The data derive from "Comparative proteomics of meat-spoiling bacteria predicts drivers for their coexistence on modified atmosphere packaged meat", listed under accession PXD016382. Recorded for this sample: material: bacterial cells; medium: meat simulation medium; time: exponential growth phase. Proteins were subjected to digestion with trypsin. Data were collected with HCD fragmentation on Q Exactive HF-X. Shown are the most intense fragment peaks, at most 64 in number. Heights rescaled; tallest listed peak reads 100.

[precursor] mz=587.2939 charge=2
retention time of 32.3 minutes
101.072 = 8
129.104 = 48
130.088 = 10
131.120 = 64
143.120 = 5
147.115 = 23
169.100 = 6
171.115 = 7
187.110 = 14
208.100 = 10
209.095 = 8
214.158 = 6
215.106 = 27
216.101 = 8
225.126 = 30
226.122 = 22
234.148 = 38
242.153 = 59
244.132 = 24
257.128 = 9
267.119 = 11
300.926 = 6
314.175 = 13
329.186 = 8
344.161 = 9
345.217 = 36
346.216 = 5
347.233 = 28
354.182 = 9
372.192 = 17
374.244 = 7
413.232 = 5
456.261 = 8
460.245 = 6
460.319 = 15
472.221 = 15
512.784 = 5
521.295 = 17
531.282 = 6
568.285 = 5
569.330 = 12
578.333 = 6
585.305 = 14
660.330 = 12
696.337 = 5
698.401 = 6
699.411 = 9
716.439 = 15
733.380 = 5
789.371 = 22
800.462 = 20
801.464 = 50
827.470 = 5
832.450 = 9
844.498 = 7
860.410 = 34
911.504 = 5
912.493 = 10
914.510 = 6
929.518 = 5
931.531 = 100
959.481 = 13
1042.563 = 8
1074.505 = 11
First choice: VDVAEEADPTK, probability 99%
Mods: none | Elemental formula: C49H80N12O21 | Error: +14.6 ppm | Share of listed intensity explained: 26% | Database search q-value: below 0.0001 | Residues whose order the peaks leave open: P9-T10
What each peak is: 129.10 y1-H2O+ | 130.09 y1-NH3+ | 147.12 y1+ | 187.11 a2+ | 215.11 b2+ | 314.18 b3+ | 345.22 y3+ | 460.25 y4+ | 531.28 y5+ | 660.33 y6+ | 789.37 y7+ | 860.41 y8+ | 959.48 y9+ | 1074.51 y10+
Further peaks fit a co-eluting peptide: LQSQQQILSK (2+), giving 234.15 y2+ | 242.15 b2+ | 329.19 b3+ | 347.23 y3+ | 460.32 y4+ | 585.31 b5+ | 716.44 y6+ | 844.50 y7+ | 931.53 y8+